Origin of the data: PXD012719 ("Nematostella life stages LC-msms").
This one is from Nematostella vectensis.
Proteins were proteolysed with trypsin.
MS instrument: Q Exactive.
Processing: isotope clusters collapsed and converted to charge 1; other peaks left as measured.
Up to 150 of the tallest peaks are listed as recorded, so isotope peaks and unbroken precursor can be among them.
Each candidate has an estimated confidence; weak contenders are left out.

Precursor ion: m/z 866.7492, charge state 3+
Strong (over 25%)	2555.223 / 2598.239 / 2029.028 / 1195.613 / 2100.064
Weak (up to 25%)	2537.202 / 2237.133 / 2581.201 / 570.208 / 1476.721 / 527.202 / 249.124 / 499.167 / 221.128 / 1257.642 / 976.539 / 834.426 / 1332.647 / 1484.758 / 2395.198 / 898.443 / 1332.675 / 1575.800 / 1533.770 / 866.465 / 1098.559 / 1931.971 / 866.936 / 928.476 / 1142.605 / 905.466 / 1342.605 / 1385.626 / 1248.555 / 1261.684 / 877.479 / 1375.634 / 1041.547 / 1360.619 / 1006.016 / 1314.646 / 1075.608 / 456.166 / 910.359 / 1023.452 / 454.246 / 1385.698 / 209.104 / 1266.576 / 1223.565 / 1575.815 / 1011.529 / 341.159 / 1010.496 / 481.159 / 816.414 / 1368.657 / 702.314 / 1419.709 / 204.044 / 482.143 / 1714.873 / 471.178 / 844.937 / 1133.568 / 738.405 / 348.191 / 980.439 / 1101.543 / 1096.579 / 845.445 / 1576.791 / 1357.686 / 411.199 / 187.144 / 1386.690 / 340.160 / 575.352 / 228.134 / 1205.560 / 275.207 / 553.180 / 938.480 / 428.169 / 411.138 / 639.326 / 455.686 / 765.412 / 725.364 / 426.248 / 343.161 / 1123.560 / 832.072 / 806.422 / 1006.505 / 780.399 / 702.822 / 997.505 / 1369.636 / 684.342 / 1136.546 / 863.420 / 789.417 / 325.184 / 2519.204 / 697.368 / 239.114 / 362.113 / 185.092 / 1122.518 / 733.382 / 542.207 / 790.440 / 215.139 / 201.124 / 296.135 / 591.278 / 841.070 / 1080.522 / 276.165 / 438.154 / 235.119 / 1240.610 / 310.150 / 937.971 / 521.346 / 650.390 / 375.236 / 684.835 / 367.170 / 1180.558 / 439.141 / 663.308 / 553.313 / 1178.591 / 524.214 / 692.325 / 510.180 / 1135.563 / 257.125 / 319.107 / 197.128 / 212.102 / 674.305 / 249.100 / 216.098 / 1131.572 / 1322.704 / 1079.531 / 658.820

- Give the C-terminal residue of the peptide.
  Arginine, R.

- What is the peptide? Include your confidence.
  [+43.0058]-C[+57.0215]GTHAPGWIVGSHPSLC[+57.0215]YSLVTR
Reliability: good, 85%

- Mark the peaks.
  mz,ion
185.09,PS internal
201.12,SL internal
204.04,b1
209.10,HA internal
235.12,HP internal
239.11,TH internal
276.17,y2
296.14,GTH internal
310.15,THA internal
341.16,PGW internal
362.11,b3
367.17,GTHA internal
375.24,y3
454.25,PGWI internal
455.69,b8^2
471.18,a4
481.16,b4-H2O
499.17,b4
524.21,SLC[+57.0215]Y internal
553.31,PGWIV internal
570.21,b5
575.35,y5
702.31,b13^2
702.82,b13^2+i
738.41,y6
844.94,y15^2
845.45,y15^2+i
898.44,y7
910.36,b8
937.97,y16^2
1006.02,y18-H2O^2
1006.51,y18-NH3^2
1011.53,y8
1023.45,b9
1041.55,y19-H2O^2
1098.56,y9
1122.52,b10
1178.59,y10-NH3
1195.61,y10
1248.56,b12-H2O
1266.58,b12
1314.65,y11-H2O
1332.68,y11
1385.63,b13-H2O
1419.71,y12
1476.72,y13
1575.80,y14
1576.79,y14+i
1931.97,y17
2029.03,y18
2100.06,y19
2237.13,y20
2395.20,y22
2598.24,parent

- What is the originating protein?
  UMOD/GP2/OIT3-like D8C domain-containing protein (NEMVEDRAFT_v1g8006, A7T5R6), residues 11 to 33.

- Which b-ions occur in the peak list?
  b1, b3, b4, b5, b8, b9, b10, b12 and b13.

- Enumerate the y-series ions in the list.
  y2, y3, y5, y6, y7, y8, y9, y10, y11, y12, y13, y14, y15, y16, y17, y18, y19, y20 and y22.